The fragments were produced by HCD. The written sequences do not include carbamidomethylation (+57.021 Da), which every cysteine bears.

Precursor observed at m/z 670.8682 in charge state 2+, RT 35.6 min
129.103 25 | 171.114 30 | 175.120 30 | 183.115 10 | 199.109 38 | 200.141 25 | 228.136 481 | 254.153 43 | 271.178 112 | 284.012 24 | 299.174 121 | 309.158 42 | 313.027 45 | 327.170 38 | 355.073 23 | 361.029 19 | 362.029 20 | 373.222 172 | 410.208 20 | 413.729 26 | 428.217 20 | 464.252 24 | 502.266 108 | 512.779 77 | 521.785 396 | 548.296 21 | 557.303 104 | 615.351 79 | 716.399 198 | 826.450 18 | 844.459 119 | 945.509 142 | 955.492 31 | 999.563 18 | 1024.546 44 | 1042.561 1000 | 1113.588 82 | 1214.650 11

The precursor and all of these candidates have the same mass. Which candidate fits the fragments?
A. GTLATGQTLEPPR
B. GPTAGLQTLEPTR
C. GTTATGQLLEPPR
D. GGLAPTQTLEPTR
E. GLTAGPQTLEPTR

(D)
The b and y ions that match come to 1 for A, 7 for B, 1 for C, 13 for D and 7 for E.

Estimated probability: 0.99
Peak assignments: 1042.561 y9; 228.136 b3; 521.785 y9^2; 716.399 y6; 373.222 y3; 945.509 y8; 299.174 b4; 844.459 y7; 271.178 a4; 502.266 y4; 557.303 y10^2; 1113.588 y10; 615.351 y5; 512.779 y9-18^2; 1024.546 y9-18; 309.158 PTQ-18 internal; 199.109 PT internal; 327.170 PTQ internal; 171.114 GL internal; 175.120 y1; 413.729 y7-18^2; 200.141 a3; 464.252 y8-18^2; 548.296 y10-18^2; 428.217 PTQT internal; 826.450 y7-18